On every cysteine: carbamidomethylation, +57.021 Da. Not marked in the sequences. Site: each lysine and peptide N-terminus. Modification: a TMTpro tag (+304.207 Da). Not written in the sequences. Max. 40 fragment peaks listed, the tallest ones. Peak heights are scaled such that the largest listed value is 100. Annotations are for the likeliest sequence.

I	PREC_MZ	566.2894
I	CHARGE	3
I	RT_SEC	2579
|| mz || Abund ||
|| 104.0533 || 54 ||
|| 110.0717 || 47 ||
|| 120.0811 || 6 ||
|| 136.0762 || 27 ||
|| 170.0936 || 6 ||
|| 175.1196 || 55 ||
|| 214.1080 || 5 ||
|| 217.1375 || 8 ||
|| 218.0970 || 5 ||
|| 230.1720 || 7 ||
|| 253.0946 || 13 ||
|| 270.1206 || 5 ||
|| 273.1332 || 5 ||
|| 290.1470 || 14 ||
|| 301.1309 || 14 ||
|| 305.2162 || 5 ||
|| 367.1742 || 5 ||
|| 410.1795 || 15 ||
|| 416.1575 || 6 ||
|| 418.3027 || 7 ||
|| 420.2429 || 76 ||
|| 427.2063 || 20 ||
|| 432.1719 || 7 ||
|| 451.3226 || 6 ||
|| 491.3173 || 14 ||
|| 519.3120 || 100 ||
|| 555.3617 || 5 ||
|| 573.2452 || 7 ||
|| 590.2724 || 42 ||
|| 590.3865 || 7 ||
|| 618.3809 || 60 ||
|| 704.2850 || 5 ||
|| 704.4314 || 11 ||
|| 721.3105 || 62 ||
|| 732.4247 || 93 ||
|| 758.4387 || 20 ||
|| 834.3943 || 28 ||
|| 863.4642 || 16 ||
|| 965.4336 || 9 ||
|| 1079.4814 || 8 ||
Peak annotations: immonium M = 104.0533, immonium H = 110.0717, immonium Y = 136.0762, y1 = 175.1196, y3^2 = 214.1080, int(HD) = 253.0946, int(YH-28) = 273.1332, y2 = 290.1470, int(YH) = 301.1309, cleaved tag = 305.2162, y3-17 = 410.1795, int(YHD) = 416.1575, b1 = 420.2429, y3 = 427.2063, int(MYH) = 432.1719, a2 = 491.3173, b2 = 519.3120, y4-17 = 573.2452, y4 = 590.2724, a3 = 590.3865, b3 = 618.3809, y5-17 = 704.2850, a4 = 704.4314, y5 = 721.3105, b4 = 732.4247, y6 = 834.3943, b5 = 863.4642, y7 = 965.4336, y8 = 1079.4814
Likeliest peptide: DVVNMLMYHDR (0.99)
Modifications: only the fixed ones
Elemental formula: C67[13C]7H118N18[15N]2O21S2
Calculated monoisotopic mass: 1695.8397 Da
Explained intensity: 91%
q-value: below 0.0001
From protein: Glycogen phosphorylase, brain form (Pygb, Q8CI94)
Organism: Mus musculus
Order not shown by the fragments: none

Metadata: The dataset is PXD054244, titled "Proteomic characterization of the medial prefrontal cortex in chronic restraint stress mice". Sample: Mus musculus. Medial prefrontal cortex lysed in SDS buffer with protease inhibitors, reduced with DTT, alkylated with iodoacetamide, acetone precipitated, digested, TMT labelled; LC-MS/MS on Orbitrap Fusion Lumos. The sample: material: medial prefrontal cortex. Proteolysis was carried out with trypsin. The mass spectrometer was Orbitrap Fusion Lumos.